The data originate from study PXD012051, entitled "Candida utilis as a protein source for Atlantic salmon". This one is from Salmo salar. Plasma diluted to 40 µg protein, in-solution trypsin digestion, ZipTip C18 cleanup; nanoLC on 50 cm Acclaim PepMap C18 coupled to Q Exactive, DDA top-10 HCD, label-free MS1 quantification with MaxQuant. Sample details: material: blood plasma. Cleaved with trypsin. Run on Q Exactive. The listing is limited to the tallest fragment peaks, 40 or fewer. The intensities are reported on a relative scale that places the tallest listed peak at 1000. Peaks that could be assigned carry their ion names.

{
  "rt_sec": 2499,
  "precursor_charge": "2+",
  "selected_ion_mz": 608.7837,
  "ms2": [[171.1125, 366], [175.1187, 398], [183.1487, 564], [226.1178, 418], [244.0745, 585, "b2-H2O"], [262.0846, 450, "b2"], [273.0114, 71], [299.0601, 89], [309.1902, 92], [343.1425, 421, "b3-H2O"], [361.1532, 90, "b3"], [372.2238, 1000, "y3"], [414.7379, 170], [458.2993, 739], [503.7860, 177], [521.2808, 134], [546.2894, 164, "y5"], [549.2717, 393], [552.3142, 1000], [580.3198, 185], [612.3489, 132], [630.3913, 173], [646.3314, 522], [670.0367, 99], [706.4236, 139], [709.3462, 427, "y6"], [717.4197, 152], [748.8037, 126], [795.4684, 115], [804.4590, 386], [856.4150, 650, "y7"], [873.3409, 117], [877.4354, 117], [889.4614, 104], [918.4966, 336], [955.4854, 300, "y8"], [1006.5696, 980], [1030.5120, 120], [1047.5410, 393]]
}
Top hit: C[Carbamidomethyl]TVFYSSPQK - 90%
Modifications: carbamidomethylation on C1; Formula: C54H81N13O17S; Theoretical neutral mass: 1215.5594 Da; Precursor mass error: -5.4 ppm; Cleavages seen: 5 of 9; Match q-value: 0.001; Protein match: Complement C4 (LOC106612870, A0A1S3T028); Observed mass: 1215.553 Da; Order not fixed by the main ion series: C1-T2, P8-K10